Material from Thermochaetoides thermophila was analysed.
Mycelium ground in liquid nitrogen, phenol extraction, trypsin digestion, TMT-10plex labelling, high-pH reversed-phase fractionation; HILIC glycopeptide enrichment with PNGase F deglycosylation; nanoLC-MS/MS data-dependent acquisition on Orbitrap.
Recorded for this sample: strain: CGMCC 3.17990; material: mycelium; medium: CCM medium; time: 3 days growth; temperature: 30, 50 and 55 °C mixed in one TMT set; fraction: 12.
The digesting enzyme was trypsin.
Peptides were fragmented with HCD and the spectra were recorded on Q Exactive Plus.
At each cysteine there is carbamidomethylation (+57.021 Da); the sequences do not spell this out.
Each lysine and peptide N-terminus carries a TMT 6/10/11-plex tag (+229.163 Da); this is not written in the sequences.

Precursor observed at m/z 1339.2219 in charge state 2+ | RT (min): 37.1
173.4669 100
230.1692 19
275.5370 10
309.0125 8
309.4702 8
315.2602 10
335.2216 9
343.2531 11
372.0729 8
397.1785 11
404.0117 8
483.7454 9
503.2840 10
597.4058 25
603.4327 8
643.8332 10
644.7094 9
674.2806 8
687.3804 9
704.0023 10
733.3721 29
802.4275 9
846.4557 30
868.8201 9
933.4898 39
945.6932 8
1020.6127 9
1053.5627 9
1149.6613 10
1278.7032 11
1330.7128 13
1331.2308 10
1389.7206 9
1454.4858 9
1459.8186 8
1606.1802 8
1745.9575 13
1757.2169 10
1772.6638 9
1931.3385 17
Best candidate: ICTELSPQQIEEYFIPLVIR
Probability: 90%
Modifications: only the fixed ones
Elemental formula: C120[13C]4H198N27[15N]O35S
Taxon: Chaetomium thermophilum
Peak identities: 230.1692 (tag ion) | 315.2602 (a1) | 343.2531 (b1) | 503.2840 (b2) | 597.4058 (y5) | 733.3721 (b4) | 846.4557 (b5) | 933.4898 (b6) | 1020.6127 (y8) | 1149.6613 (y9) | 1278.7032 (y10) | 1330.7128 (prec-NH3²⁺)